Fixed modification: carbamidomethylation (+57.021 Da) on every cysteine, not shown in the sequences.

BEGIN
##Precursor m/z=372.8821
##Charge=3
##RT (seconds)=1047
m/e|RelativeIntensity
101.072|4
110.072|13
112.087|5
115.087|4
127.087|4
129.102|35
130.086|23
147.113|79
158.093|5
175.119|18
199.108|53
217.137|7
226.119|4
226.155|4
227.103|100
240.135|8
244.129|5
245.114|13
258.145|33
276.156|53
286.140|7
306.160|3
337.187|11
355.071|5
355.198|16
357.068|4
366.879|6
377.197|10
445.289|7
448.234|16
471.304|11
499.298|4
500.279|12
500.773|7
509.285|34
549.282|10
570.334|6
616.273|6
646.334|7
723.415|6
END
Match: VSRKPTAAMR (0.99)
Molecular formula: C46H85N17O13S; Theoretical neutral mass: 1115.6233 Da; Error: +1.0 ppm; Backbone bonds with an ion: 7 of 9; Source protein: Gigaxonin (GAN, Q9H2C0); Position in protein: 284-293; Species: Homo sapiens; Observed mass: 1115.624 Da; Order taken from the database: S2-K4
Fragment annotation: y9^2 509.29 | y1 175.12 | y4 448.23 | y9-H2O^2 500.28 | b4 471.30 | y5 549.28 | y3 377.20 | y9-NH3^2 500.77 | y6 646.33 | precursor-H2O^3 366.88 | b7-NH3 723.42 | int(TAA) 244.13 | Imm-R-NH3 112.09 | y1-NH3 158.09 | int(TAA-H2O) 226.12 | y2 306.16

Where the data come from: Sample origin: Homo sapiens. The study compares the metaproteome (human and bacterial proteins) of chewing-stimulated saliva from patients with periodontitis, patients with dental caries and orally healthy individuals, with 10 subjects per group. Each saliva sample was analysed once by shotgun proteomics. Experimental condition: material: stimulated saliva; extract: LysC and trypsin digest; method: nano-LC C18 reversed phase, Q Exactive HF, top12 DDA HCD. Proteins were cut into peptides with trypsin. Fragmentation was carried out by HCD.